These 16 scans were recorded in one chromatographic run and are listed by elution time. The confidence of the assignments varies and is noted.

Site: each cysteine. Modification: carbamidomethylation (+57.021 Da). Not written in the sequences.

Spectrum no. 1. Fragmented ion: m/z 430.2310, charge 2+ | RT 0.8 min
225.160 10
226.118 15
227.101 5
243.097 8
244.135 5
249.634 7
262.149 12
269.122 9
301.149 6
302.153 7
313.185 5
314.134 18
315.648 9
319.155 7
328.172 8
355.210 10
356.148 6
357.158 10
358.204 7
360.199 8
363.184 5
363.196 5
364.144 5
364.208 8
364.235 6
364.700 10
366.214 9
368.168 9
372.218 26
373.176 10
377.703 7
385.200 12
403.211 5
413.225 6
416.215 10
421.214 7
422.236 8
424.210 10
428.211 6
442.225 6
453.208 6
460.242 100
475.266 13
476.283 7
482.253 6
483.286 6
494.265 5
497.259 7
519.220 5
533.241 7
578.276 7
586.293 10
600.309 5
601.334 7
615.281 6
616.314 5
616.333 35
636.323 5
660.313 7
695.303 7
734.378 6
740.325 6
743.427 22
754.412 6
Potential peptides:
1. DKGVPTDK | very likely
Intensity explained: 31%
Protein match: Hypothetical sugar ABC transporter periplasmic sugar-binding protein (BruAb2_0915, Q576Y3)
Residues: 151-158
Taxon: Brucella abortus
Ion assignments: 226.12 b2-H2O, 227.10 b2-NH3, 301.15 b3, 314.13 int(PTD), 363.18 y3, 364.21 y7-NH3(2+), 442.23 y4-H2O, 460.24 y4, 616.33 y6

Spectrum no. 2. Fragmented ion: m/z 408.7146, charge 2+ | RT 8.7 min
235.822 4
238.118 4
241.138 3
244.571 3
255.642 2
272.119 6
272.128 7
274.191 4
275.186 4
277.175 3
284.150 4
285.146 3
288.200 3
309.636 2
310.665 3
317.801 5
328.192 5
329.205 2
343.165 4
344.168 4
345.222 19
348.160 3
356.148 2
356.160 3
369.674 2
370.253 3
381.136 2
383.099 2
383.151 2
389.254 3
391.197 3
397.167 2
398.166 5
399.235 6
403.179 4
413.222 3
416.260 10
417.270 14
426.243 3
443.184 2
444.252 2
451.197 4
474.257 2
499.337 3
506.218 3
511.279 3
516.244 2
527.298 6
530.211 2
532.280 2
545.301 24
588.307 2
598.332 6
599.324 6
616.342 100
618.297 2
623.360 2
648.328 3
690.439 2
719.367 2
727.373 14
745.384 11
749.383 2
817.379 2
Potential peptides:
1. AEAEAAVR | near certain
Intensity explained: 59%
Protein match: GTP cyclohydrolase 1 (folE, Q57D61)
Residues: 31-38
Taxon: Brucella abortus
Ion assignments: 272.13 b3, 274.19 y2, 328.19 y3-NH3, 345.22 y3, 383.15 b4-H2O, 399.24 y4-NH3, 416.26 y4, 527.30 y5-H2O, 545.30 y5, 598.33 y6-H2O, 599.32 y6-NH3, 616.34 y6, 727.37 y7-H2O, 745.38 y7

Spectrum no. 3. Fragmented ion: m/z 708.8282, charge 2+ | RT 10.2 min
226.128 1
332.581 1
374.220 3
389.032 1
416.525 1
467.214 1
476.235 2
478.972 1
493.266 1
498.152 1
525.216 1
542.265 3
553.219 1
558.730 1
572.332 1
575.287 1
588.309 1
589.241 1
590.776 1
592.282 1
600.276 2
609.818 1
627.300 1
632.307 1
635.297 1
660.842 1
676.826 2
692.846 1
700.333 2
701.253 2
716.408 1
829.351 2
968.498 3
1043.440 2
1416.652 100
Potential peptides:
1. FADDHDKVDAQR | very likely
Intensity explained: 80%
Protein match: Hypothetical CobW (BruAb1_1308, Q57CJ1)
Residues: 143-154
Taxon: Brucella abortus
Ion assignments: 374.22 y3, 476.24 y8-NH3(2+), 542.27 y9(2+), 588.31 y5, 590.78 y10-H2O(2+), 635.30 y11(2+), 701.25 b6, 716.41 y6, 829.35 b7, 968.50 y8, 1043.44 b9, 1416.65 prec

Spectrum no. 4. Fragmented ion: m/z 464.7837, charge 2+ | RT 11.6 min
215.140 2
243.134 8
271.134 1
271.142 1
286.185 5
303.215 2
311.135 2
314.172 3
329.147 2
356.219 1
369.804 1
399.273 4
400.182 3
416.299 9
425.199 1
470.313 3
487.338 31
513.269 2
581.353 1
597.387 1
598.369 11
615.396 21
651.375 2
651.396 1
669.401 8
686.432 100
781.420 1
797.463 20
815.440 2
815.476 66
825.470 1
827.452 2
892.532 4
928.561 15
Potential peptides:
1. IEAQALKR | near certain
Intensity explained: 94%
Protein match: Beta sliding clamp (dnaN, Q57G09)
Residues: 156-163
Taxon: Brucella abortus
Ion assignments: 215.14 a2, 243.13 b2, 271.14 int(AQA), 286.19 y2-NH3, 303.22 y2, 311.14 int(EAQ-H2O), 314.17 b3, 329.15 int(EAQ), 399.27 y3-NH3, 400.18 int(EAQA), 416.30 y3, 425.20 b4-NH3, 470.31 y4-NH3, 487.34 y4, 513.27 b5, 598.37 y5-NH3, 615.40 y5, 669.40 y6-NH3, 686.43 y6, 797.46 y7-H2O, 815.48 y7, 928.56 prec

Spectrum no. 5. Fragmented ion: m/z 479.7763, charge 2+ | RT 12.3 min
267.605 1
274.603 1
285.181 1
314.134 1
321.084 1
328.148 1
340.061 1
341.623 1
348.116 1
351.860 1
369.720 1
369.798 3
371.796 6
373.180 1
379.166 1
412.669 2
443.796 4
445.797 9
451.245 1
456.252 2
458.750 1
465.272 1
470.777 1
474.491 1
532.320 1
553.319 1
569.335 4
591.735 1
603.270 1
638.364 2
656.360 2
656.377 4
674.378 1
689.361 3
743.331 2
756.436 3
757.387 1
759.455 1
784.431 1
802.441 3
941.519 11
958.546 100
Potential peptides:
1. RLGELSQR | very likely
Intensity explained: 66%
Protein match: Peptidoglycan-binding protein (BruAb2_0410, Q578U5)
Residues: 169-176
Taxon: Brucella abortus
Ion assignments: 373.18 y3-NH3, 456.25 b4, 470.78 prec-H2O(2+), 569.34 b5, 638.36 b6-H2O, 656.38 b6, 689.36 y6, 756.44 a7, 784.43 b7, 802.44 y7, 958.55 prec

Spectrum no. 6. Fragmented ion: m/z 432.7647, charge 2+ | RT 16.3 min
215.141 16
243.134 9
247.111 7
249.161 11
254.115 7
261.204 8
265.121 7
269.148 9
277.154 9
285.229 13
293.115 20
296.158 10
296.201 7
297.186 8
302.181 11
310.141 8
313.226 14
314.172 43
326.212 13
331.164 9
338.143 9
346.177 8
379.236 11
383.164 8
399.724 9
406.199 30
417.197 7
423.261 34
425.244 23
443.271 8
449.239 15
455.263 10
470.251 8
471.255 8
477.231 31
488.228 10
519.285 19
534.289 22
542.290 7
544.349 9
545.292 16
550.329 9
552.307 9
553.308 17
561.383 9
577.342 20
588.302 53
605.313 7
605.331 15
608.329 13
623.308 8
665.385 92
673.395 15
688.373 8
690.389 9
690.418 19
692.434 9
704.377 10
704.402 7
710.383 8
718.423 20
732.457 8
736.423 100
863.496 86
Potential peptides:
1. KALEYLK | near certain
Intensity explained: 47%
Protein match: Large ribosomal subunit protein bL20 (rplT, Q57AE2)
Residues: 115-121
Taxon: Brucella abortus
Ion assignments: 285.23 a3, 296.20 b3-NH3, 313.23 b3, 314.17 int(ALE), 406.20 int(LEY), 423.26 y3, 425.24 b4-NH3, 519.29 int(LEYL), 534.29 y4-H2O, 552.31 y4, 588.30 b5-NH3, 605.33 b5, 665.39 y5, 690.42 a6, 718.42 b6, 736.42 y6

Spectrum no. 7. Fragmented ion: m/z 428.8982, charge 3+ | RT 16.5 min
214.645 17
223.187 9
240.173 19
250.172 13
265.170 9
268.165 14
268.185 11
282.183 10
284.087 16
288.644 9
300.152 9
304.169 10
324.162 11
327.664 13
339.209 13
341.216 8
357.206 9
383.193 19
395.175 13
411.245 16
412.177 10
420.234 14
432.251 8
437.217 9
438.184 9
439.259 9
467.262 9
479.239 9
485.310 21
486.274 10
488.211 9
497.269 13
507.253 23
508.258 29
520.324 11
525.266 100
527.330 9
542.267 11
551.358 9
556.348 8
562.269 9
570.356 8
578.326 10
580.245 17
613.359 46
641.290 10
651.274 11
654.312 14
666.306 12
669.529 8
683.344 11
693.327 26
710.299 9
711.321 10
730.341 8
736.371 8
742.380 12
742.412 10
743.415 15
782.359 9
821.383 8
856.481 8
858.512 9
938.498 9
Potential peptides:
1. EGDKLEGAGPIAK | near certain
Intensity explained: 27%
Protein match: Aspartate--tRNA(Asp/Asn) ligase (aspS, Q57DZ8)
Residues: 363-375
Taxon: Brucella abortus
Ion assignments: 214.65 y4(2+), 268.17 int(GPI), 282.18 int(PIA), 284.09 b3-H2O, 327.66 b6-H2O(2+), 485.31 y5, 525.27 b5-H2O, 556.35 y6, 578.33 y12(2+), 654.31 b6-H2O, 742.41 y8

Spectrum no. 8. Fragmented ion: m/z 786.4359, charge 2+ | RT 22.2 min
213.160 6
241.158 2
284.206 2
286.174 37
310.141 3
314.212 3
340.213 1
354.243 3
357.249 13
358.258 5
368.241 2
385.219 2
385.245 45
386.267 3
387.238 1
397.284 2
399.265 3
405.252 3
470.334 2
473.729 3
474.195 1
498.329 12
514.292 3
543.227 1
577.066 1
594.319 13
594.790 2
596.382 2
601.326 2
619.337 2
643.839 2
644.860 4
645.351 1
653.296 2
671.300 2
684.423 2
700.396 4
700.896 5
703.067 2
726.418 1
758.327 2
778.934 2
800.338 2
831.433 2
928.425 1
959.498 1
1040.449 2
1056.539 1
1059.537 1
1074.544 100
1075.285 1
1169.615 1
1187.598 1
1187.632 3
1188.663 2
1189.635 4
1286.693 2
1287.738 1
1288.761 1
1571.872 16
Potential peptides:
1. TAIVIPETQSQEKK | very likely
Intensity explained: 78%
Protein match: Cysteine synthase (BruAb1_1058, Q57D78)
Residues: 88-101
Taxon: Brucella abortus
Ion assignments: 213.16 int(IV), 286.17 b3, 357.25 a4, 385.25 b4, 397.28 int(AIVI), 470.33 a5, 498.33 b5, 514.29 y4-H2O, 594.32 y10(2+), 601.33 y5-H2O, 619.34 y5, 643.84 y11(2+), 671.30 int(PETQSQ), 700.40 y12(2+), 700.90 y12(2+) isotope, 831.43 y7-NH3, 959.50 y8-H2O, 1056.54 y9-H2O, 1074.54 y9, 1169.62 y10-H2O, 1187.63 y10, 1286.69 y11, 1571.87 prec

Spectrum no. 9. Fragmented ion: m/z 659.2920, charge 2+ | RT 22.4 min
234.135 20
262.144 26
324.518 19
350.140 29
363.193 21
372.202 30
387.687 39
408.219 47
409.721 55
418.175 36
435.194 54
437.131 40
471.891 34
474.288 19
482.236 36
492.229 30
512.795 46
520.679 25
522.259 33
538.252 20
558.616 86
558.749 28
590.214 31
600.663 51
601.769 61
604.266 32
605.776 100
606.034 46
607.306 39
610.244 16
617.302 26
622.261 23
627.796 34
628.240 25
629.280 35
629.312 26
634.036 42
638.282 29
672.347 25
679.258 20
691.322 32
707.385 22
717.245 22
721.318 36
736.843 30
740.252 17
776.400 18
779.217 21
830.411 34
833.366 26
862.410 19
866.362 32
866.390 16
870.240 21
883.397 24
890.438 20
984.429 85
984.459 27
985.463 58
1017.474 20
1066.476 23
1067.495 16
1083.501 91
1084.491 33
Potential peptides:
1. SM[+15.9949]VTQWGYSDK | very likely
Intensity explained: 15%
Protein match: ATP-dependent zinc metalloprotease FtsH (ftsH, Q57BI9)
Residues: 506-516
Taxon: Brucella abortus
Ion assignments: 262.14 y2, 435.19 b4, 866.36 y7-NH3, 883.40 y7, 984.43 y8, 1066.48 y9-NH3, 1083.50 y9

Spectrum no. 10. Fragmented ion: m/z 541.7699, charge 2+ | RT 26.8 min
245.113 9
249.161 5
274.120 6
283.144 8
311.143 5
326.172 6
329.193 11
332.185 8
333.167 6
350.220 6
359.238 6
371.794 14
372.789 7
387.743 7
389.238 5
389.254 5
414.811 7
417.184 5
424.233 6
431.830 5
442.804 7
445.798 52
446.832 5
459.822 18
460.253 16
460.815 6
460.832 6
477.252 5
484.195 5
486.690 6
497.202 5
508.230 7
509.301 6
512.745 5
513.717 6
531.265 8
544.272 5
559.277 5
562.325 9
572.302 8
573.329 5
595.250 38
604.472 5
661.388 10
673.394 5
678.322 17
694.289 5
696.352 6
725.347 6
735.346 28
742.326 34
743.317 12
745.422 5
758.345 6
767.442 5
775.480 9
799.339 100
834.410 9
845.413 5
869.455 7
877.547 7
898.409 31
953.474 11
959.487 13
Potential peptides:
1. ALVGFSDAM[+15.9949]R | very likely
Intensity explained: 38%
Protein match: Deoxyguanosinetriphosphate triphosphohydrolase-like protein (BruAb1_0888, Q57DN1)
Residues: 301-310
Taxon: Brucella abortus
Ion assignments: 329.19 y3-CH4SO, 595.25 y5, 678.32 y6-CH4SO, 735.35 y7-CH4SO, 742.33 y6, 799.34 y7, 834.41 y8-CH4SO, 898.41 y8

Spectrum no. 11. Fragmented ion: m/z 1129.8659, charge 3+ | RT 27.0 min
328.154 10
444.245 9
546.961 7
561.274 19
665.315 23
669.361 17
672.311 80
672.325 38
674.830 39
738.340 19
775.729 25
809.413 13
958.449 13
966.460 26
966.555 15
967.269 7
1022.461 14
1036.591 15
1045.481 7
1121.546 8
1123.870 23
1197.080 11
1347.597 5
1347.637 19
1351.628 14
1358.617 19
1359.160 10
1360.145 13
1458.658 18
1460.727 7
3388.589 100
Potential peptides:
1. VSEEVQPETTTEQPEEVQPEPEPEPQPEAK | toss-up
Ion assignments: 444.25 y4, 561.27 y10(2+), 665.32 y12-H2O(2+), 669.36 y6, 672.33 b6, 738.34 y13(2+), 1121.55 y10, 1123.87 prec-H2O(3+), 1347.64 y12, 1358.62 y24(2+), 1458.66 b13

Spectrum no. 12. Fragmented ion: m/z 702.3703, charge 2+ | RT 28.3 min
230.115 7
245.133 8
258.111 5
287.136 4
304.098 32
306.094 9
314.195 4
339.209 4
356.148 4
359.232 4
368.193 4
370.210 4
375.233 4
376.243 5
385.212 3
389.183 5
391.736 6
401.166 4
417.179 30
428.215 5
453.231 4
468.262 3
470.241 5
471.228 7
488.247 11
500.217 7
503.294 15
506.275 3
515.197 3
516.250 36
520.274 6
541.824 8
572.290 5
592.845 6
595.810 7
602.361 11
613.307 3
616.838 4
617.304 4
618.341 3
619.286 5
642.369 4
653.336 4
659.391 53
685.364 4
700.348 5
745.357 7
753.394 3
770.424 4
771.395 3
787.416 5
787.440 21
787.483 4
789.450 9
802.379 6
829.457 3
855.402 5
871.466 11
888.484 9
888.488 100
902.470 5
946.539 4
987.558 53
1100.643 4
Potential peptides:
1. GDMIVTQGVQTVR | near certain
Intensity explained: 68%
Protein match: Transporter, hypothetical (BruAb1_0302, Q57F79)
Residues: 346-358
Taxon: Brucella abortus
Ion assignments: 230.12 int(TQ), 245.13 int(MI), 287.14 int(TQG), 304.10 b3, 375.23 y3, 385.21 y7-H2O(2+), 389.18 a4, 417.18 b4, 503.29 y4, 516.25 b5, 541.82 y10-H2O(2+), 602.36 y5, 617.30 b6, 642.37 y6-NH3, 659.39 y6, 745.36 b7, 770.42 y7-NH3, 787.44 y7, 802.38 b8, 871.47 y8-NH3, 888.49 y8, 987.56 y9, 1100.64 y10

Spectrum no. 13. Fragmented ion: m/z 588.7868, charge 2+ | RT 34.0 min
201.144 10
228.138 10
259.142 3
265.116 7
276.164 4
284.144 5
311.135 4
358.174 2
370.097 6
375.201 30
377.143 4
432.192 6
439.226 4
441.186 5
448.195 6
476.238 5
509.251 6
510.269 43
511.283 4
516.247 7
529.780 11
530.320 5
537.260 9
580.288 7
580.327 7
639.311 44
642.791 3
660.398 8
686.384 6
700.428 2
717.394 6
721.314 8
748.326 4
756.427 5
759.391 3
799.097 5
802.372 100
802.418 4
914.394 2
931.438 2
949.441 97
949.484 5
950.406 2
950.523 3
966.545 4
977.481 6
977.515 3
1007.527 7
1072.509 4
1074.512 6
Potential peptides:
1. NLFYEAYTR | near certain
Intensity explained: 65%
Protein match: ABC transporter, periplasmic substrate-binding protein, hypothetical (BruAb1_0009, Q57G02)
Residues: 363-371
Taxon: Brucella abortus
Ion assignments: 228.14 b2, 259.14 y2-NH3, 265.12 int(YT), 276.16 y2, 358.17 b3-NH3, 375.20 b3, 439.23 y3, 510.27 y4, 639.31 y5, 721.31 b6-NH3, 802.37 y6, 931.44 y7-H2O, 949.44 y7

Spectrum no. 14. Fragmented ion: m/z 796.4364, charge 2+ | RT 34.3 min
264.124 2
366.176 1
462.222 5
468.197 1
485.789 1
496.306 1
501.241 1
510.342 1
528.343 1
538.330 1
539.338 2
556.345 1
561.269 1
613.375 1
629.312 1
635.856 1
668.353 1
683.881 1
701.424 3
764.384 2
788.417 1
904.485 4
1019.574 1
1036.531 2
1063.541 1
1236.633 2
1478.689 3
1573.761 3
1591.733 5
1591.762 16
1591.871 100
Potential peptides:
1. KVQSLGSGFIIDAEK | very likely
Intensity explained: 69%
Protein match: Probable periplasmic serine endoprotease DegP-like (BruAb1_1389, Q57CB4)
Residues: 106-120
Taxon: Brucella abortus
Ion assignments: 462.22 y4, 538.33 b5-H2O, 556.35 b5, 613.38 b6, 904.49 b9, 1036.53 y10, 1236.63 y12, 1591.87 prec

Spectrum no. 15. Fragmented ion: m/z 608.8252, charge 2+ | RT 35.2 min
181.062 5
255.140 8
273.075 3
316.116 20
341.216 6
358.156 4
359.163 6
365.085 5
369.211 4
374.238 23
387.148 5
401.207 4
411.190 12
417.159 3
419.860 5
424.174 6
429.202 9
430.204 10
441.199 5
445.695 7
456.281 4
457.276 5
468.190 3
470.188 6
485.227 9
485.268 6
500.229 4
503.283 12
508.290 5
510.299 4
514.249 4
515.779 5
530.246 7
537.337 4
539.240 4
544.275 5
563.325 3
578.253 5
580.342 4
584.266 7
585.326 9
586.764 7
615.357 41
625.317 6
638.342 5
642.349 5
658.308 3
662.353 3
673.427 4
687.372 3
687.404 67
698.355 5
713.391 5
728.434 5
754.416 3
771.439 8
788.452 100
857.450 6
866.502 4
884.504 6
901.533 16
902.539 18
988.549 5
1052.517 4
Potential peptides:
1. ADELTAIEGIGK | very likely
Intensity explained: 50%
Protein match: Conserved domain protein (BruAb1_0660, Q57E99)
Residues: 129-140
Taxon: Brucella abortus
Ion assignments: 316.12 b3, 374.24 y4, 411.19 b4-H2O, 429.20 b4, 485.27 y5-H2O, 503.28 y5, 530.25 b5, 687.40 y7, 788.45 y8, 884.50 y9-NH3, 901.53 y9, 902.54 y9 isotope, 1052.52 b11-H2O

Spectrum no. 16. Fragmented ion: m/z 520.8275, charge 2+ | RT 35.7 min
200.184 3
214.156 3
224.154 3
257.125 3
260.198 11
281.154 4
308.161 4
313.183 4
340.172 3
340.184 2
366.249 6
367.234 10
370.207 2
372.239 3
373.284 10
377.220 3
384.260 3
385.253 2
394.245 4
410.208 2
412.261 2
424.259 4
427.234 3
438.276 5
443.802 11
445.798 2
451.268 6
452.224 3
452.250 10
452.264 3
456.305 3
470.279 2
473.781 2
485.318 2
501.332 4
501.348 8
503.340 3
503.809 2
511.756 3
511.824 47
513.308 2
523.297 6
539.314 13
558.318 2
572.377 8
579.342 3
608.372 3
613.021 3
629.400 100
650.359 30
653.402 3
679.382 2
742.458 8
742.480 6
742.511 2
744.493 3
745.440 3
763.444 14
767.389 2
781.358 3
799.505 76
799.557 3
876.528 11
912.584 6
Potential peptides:
1. QIGLGAQILK | near certain
Intensity explained: 70%
Protein match: 3,4-dihydroxy-2-butanone 4-phosphate synthase (ribB, Q2YMF7)
Residues: 329-338
Taxon: Brucella abortus
Ion assignments: 214.16 a2, 257.13 int(GAQ), 260.20 y2, 370.21 int(LGAQ), 373.28 y3, 384.26 a4, 394.25 b4-H2O, 412.26 b4, 451.27 b5-H2O, 452.25 b5-NH3, 501.33 y4, 511.82 prec-H2O(2+), 523.30 b6-NH3, 572.38 y5, 629.40 y6, 650.36 b7-H2O, 742.48 y7, 763.44 b8-H2O, 799.51 y8, 876.53 b9-H2O, 912.58 y9

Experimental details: The biological material was derived from Brucella abortus. The study characterises Mpc, a lipid transport complex with homology to the Mla and Pqi systems, in Brucella abortus, looking at its roles in envelope stress tolerance, macrophage survival and outer membrane vesicle lipid composition. This proteomics dataset is a Strep-tag pull-down of MpcA from a strain carrying chromosomal MpcA-StrepTag, used to identify its interaction partners. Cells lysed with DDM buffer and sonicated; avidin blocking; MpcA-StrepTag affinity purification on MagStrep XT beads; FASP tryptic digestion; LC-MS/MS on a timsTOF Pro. Sample details: material: cell lysate; extract: Strep-tag affinity pull-down of MpcA (MagStrep XT beads). The peptides come from proteins digested with trypsin. Acquisition instrument: timsTOF Pro.